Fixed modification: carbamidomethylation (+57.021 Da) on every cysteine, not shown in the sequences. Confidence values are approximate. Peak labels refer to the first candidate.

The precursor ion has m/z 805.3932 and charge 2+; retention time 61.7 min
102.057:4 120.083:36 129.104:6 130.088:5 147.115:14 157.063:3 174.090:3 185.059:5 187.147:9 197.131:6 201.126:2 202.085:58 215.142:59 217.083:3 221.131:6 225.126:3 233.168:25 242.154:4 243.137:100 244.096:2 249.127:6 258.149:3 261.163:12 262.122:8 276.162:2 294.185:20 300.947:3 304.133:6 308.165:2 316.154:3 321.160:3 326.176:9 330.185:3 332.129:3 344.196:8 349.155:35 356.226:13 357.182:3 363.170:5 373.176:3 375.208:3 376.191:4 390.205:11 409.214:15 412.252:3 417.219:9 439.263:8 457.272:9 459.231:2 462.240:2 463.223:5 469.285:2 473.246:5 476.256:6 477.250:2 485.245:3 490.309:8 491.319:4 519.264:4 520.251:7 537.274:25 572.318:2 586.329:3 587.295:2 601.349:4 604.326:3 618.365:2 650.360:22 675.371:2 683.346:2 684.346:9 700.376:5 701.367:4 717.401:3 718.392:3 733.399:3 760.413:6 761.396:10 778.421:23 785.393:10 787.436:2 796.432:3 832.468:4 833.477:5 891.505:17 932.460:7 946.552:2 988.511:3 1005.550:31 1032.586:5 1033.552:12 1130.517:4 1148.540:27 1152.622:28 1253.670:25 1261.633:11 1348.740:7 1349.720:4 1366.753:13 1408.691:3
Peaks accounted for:
| m/z | ion |
|---|---|
| 147.12 | y1 +K |
| 276.16 | y2 +E |
| 390.21 | y3 +N |
| 537.27 | y4 +F |
| 684.35 | y5 +F |
| 785.39 | y6 +T |
| 932.46 | y7 +F |
| 1148.54 | y9 +DT |
| 1261.63 | y10 +I |
| 1408.69 | y11 +F |
| 202.09 | b2 +SN |
| 349.16 | b3 +F |
| 462.24 | b4 +I |
| 129.10 | y1-H2O |
| 130.09 | y1-NH3 |
| 258.15 | y2-H2O |
| 373.18 | y3-NH3 |
| 519.26 | y4-H2O |
| 520.25 | y4-NH3 |
| 185.06 | b2-NH3 |
| 332.13 | b3-NH3 |
| 174.09 | a2 |
| 321.16 | a3 |
| 375.21 | internal-NFI |
| 376.19 | internal-FID |
| 102.06 | Imm-E |
| 120.08 | Imm-F |
Suggested sequence: SNFIDTFTFFNEK
Confidence in the match: 99%
Modified residues: none
Mass error: +16.0 ppm
Explained intensity: 31%
Bonds covered: 10 of 12
Species: Brochothrix thermosphacta
Order taken from the database: S1-N2, D5-T6
Apparently also in the isolation window: FLSDISLVDQPFVK/2 at m/z 804.45, with b2 261.16, b4 463.22, y4 490.31, y5 618.37, y6 733.40, y7 832.47, y9 1032.59

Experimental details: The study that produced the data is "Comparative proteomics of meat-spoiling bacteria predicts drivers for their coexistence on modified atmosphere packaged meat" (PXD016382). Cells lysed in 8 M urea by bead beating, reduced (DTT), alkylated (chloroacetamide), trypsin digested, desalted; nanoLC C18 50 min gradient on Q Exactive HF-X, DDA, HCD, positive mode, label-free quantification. Recorded for this sample: material: bacterial cells; medium: meat simulation medium; time: exponential growth phase. For digestion, trypsin was used. Tandem mass spectra were obtained on Q Exactive HF-X by means of HCD fragmentation.